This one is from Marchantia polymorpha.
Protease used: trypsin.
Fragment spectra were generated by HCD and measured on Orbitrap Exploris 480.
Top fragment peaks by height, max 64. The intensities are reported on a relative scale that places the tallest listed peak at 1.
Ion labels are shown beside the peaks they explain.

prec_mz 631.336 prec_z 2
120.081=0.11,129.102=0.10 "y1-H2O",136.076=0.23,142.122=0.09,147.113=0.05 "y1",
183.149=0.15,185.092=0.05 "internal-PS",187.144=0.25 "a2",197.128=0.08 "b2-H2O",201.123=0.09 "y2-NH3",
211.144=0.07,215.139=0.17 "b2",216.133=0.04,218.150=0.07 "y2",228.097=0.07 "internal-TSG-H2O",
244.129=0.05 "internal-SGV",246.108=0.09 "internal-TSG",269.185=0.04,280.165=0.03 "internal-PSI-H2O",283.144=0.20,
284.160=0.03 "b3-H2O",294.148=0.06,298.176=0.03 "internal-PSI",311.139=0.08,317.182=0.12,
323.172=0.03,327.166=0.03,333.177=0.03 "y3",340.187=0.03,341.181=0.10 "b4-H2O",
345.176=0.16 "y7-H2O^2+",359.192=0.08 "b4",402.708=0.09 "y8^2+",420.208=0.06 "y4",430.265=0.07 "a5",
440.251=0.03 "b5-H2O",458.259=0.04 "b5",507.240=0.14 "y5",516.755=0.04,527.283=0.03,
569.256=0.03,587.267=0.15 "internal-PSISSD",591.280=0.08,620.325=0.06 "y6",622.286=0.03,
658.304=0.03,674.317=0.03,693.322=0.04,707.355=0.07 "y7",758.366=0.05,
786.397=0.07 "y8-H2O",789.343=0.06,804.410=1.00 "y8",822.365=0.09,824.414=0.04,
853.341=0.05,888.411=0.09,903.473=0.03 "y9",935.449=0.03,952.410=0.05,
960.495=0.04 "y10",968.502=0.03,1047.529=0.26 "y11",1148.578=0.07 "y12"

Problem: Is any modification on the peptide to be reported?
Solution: No modification to report.

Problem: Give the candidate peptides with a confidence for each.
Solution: ITSGVPSISSDAK, almost certain

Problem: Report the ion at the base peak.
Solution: The peak at m/z 804.410 comes from y8, that is, the last 8 residues (PSISSDAK), charge 1+.

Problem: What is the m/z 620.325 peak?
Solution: m/z 620.325, ion y6, the last 6 residues (ISSDAK), charge 1+.

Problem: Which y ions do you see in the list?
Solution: y1, y2, y3, y4, y5, y6, y7, y8, y9, y10, y11 and y12.

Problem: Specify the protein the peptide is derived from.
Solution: Eukaryotic translation initiation factor 4 gamma 2 (AXG93_2145s1300, A0A176VZX5), residues 1519 to 1531 (shared; other genes: 1).